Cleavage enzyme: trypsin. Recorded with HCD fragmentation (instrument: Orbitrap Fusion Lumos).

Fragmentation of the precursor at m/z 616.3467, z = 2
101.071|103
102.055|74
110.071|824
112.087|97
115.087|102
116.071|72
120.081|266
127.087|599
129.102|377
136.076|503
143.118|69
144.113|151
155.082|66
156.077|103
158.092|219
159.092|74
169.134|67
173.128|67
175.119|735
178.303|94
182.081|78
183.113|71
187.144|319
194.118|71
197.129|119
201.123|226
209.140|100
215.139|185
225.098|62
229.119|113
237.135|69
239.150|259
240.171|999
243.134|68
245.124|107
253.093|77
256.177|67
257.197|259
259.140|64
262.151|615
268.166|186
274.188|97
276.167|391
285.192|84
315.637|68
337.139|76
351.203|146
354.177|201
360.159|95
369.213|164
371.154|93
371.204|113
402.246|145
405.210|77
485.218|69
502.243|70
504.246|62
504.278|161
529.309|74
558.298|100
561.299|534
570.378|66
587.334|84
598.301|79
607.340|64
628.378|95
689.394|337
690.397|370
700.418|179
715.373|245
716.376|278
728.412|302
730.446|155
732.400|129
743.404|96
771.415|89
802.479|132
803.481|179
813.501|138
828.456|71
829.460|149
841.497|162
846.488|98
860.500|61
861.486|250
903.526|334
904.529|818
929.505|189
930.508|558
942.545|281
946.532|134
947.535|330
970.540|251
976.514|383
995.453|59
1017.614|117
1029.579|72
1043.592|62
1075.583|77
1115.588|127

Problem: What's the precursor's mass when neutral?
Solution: Multiplying (m/z − 1.00728) by 2 gives a neutral mass of 1230.679 Da.

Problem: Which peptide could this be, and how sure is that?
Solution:
1) VRDMLILESR - 99%

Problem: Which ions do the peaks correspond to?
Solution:
175.119 → y1
262.151 → y2
504.278 → y4
730.446 → y6
861.486 → y7
976.514 → y8
256.177 → b2
371.204 → b3
502.243 → b4
728.412 → b6
841.497 → b7
970.540 → b8
158.092 → y1-NH3
245.124 → y2-NH3
1115.588 → y9-NH3
558.298 → y9-NH3^2
239.150 → b2-NH3
354.177 → b3-NH3
485.218 → b4-NH3
598.301 → b5-NH3
700.418 → a6
813.501 → a7
942.545 → a8
607.340 → prec-H2O^2
360.159 → int(DML)
102.055 → immonium E
112.087 → immonium R-NH3